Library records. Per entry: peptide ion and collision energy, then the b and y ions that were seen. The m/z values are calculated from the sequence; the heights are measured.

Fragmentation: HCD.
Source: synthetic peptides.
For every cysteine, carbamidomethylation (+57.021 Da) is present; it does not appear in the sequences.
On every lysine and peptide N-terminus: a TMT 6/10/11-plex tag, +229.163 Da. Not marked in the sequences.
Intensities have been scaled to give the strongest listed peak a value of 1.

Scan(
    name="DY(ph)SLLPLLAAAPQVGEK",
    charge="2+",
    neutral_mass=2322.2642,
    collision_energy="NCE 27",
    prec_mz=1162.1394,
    mz=[345.197, 376.276, 505.318, 562.340, 588.227, 661.408, 675.259, 788.343, 886.520, 901.427, 957.557, 998.480, 1028.594, 1099.631, 1111.564, 1212.715, 1224.648, 1295.685, 1325.799, 1366.722, 1422.852, 1437.759, 1535.936, 1662.870, 1761.939],
    RelativeIntensity=[0.050, 0.130, 0.020, 0.160, 0.020, 0.050, 0.030, 0.180, 0.690, 1.000, 0.230, 0.010, 0.200, 0.250, 0.110, 0.090, 0.170, 0.150, 0.020, 0.130, 0.500, 0.270, 0.050, 0.010, 0.020],
    ion=["b(1)", "y(1)", "y(2)", "y(3)", "b(2)", "y(4)", "b(3)", "b(4)", "y(6)", "b(5)", "y(7)", "b(6)", "y(8)", "y(9)", "b(7)", "y(10)", "b(8)", "b(9)", "y(11)", "b(10)", "y(12)", "b(11)", "y(13)", "b(13)", "b(14)"]
)

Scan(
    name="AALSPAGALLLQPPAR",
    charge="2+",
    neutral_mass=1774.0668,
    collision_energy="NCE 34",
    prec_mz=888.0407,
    mz=[175.119, 301.207, 343.209, 372.244, 440.262, 485.328, 568.320, 572.361, 602.364, 645.880, 669.413, 681.404, 740.450, 794.488, 797.472, 868.509, 907.572, 978.609, 981.593, 1035.631, 1094.677, 1106.668, 1203.721, 1207.761, 1290.753, 1335.820, 1403.837, 1474.874],
    RelativeIntensity=[0.130, 0.510, 0.040, 0.890, 0.620, 0.930, 0.110, 1.000, 0.010, 0.010, 0.010, 0.110, 0.090, 0.080, 0.060, 0.160, 0.070, 0.030, 0.100, 0.090, 0.080, 0.040, 0.570, 0.070, 0.310, 0.090, 0.090, 0.070],
    ion=["y(1)", "b(1)", "y(3)", "b(2)", "y(4)", "b(3)", "y(5)", "b(4)", "y(12)(2+)", "y(13)(2+)", "b(5)", "y(6)", "b(6)", "y(7)", "b(7)", "b(8)", "y(8)", "y(9)", "b(9)", "y(10)", "b(10)", "y(11)", "y(12)", "b(11)", "y(13)", "b(12)", "y(14)", "y(15)"]
)

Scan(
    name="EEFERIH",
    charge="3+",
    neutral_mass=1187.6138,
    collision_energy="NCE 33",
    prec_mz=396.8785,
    mz=[156.077, 213.135, 269.161, 277.656, 351.190, 359.213, 425.262, 460.737, 488.255, 517.279, 554.305, 635.324, 701.373, 764.366, 830.416],
    RelativeIntensity=[0.590, 0.050, 0.050, 0.020, 0.080, 0.400, 0.180, 1.000, 0.610, 0.070, 0.280, 0.140, 0.090, 0.110, 0.050],
    ion=["y(1)", "y(3)(2+)", "y(2)", "y(4)(2+)", "y(5)(2+)", "b(1)", "y(3)", "b(5)(2+)", "b(2)", "b(6)(2+)", "y(4)", "b(3)", "y(5)", "b(4)", "y(6)"]
)

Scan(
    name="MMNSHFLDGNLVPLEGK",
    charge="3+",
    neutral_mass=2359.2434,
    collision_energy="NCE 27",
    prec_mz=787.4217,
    mz=[376.276, 386.742, 415.696, 433.297, 436.276, 489.230, 545.772, 562.340, 603.286, 631.797, 675.424, 688.818, 745.360, 772.477, 794.894, 830.385, 871.545, 977.453, 1588.781],
    RelativeIntensity=[0.032, 0.175, 0.048, 0.079, 0.032, 0.063, 0.048, 0.063, 0.111, 0.032, 0.032, 0.444, 0.730, 1.000, 0.444, 0.032, 0.095, 0.016, 0.016],
    ion=["y(1)", "y(5)(2+)", "b(5)(2+)", "y(2)", "y(6)(2+)", "b(6)(2+)", "b(7)(2+)", "y(3)", "b(8)(2+)", "b(9)(2+)", "y(4)", "b(10)(2+)", "b(11)(2+)", "y(5)", "b(12)(2+)", "b(5)", "y(6)", "b(6)", "b(12)"]
)

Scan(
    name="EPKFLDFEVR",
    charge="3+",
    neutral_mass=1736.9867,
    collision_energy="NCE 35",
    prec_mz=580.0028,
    mz=[175.119, 274.187, 359.213, 407.265, 480.800, 537.342, 550.298, 594.855, 665.325, 668.389, 690.398, 732.911, 778.409, 782.445, 925.478],
    RelativeIntensity=[0.270, 0.740, 0.250, 0.070, 0.070, 0.080, 0.360, 1.000, 0.020, 0.170, 0.410, 0.820, 0.020, 0.110, 0.010],
    ion=["y(1)", "y(2)", "b(1)", "b(3)(2+)", "b(4)(2+)", "b(5)(2+)", "y(4)", "b(6)(2+)", "y(5)", "b(7)(2+)", "y(9)(2+)", "b(8)(2+)", "y(6)", "b(9)(2+)", "y(7)"]
)